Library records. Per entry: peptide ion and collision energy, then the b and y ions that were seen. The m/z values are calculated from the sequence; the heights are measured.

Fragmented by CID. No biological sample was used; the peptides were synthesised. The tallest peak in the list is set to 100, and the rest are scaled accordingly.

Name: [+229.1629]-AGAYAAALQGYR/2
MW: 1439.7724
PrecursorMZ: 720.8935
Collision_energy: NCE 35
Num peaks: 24
301.207 40 b1
338.182 3 y2
358.229 28 b2
395.204 13 y3
429.266 58 b3
506.764 16 y9²⁺
523.262 15 y4
542.283 1 y10²⁺
570.793 2 y11²⁺
592.329 66 b4
636.346 22 y5
663.366 66 b5
707.383 36 y6
734.403 53 b6
778.421 48 y7
805.441 100 b7
849.458 62 y8
918.525 63 b8
1012.521 70 y9
1046.583 48 b9
1083.558 25 y10
1103.605 20 b10
1140.580 95 y11
1266.668 30 b11

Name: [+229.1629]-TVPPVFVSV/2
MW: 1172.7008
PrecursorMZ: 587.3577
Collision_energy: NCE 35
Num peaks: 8
205.118 21 y2
304.187 21 y3
430.286 32 b2
451.255 46 y4
723.460 96 b5
744.429 21 y7
870.529 100 b6
969.597 50 b7

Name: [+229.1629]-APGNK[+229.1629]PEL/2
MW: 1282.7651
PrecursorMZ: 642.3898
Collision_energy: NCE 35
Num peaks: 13
301.207 43 b1
358.197 7 y3
455.282 2 b3
463.795 40 b5²⁺
492.290 27 y7²⁺
512.321 2 b6²⁺
569.324 5 b4
576.843 70 b7²⁺
715.455 6 y4
829.498 4 y5
886.520 4 y6
926.582 5 b5
983.572 100 y7

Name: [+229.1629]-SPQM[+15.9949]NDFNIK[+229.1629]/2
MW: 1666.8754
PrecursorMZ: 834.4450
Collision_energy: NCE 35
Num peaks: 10
317.202 33 b1
376.276 33 y1
489.360 11 y2
603.403 11 y3
676.348 22 y9²⁺
750.471 100 y4
918.419 44 b6
979.541 11 y6
1292.614 11 b9
1351.688 22 y9

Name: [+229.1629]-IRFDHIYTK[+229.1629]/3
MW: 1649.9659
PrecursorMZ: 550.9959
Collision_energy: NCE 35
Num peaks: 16
250.181 2 b2²⁺
376.276 5 y1
377.239 1 y4²⁺
381.229 100 b4²⁺
445.768 2 y5²⁺
449.758 7 b5²⁺
477.323 9 y2
499.355 1 b2
506.301 14 b6²⁺
587.832 6 b7²⁺
638.356 1 b8²⁺
640.387 19 y3
753.471 3 y4
761.451 4 b4
890.530 32 y5
898.510 2 b5